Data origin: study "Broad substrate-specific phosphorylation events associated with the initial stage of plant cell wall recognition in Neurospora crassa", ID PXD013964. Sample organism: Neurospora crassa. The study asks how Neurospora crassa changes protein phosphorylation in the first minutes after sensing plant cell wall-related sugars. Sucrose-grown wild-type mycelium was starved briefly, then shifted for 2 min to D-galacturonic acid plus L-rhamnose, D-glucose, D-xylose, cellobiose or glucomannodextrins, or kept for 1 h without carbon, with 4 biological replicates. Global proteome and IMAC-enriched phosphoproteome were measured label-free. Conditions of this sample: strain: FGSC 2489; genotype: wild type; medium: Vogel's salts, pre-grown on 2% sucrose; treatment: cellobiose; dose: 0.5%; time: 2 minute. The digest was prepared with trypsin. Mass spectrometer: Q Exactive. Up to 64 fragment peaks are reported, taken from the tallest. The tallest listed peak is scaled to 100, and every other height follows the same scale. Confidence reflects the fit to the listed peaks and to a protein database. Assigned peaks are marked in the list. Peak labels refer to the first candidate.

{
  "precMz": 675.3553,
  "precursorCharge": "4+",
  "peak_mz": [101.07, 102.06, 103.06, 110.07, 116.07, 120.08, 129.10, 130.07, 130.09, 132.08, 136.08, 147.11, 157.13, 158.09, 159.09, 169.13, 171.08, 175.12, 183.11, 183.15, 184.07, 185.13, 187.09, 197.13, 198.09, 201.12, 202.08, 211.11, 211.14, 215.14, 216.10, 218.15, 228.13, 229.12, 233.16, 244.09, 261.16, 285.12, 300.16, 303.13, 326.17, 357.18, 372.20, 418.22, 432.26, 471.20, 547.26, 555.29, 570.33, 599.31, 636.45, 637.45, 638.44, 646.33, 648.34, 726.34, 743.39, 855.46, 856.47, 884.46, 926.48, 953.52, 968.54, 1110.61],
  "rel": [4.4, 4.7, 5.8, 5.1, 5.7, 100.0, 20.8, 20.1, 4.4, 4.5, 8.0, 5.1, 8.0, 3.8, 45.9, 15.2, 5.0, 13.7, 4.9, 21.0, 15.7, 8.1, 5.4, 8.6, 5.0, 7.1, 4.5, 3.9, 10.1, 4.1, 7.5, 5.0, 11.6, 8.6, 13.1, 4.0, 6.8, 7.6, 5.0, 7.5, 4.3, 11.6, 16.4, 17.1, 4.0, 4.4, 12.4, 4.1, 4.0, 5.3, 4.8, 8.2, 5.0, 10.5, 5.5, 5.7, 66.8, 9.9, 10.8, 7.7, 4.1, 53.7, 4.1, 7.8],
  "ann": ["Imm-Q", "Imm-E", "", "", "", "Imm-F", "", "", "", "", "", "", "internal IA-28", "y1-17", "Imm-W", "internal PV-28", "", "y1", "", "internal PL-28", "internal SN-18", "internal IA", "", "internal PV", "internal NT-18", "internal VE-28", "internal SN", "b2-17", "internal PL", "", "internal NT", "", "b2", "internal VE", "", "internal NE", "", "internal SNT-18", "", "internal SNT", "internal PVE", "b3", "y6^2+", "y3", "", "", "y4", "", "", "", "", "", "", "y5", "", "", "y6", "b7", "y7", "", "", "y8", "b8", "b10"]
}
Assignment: INELKQEIAAWSNTFPLPVEGWR
Assignment confidence: high
Elemental formula: C125H188N32O35 | Calculated monoisotopic mass: 2697.3915 Da | Error: +0.2 ppm | Intensity explained: 74% | Source protein: Serine hydroxymethyltransferase, cytosolic (for, P34898) | Organism: Neurospora crassa | Order taken from the database: I1-N2, L4-E7, W11-F15, G21-W22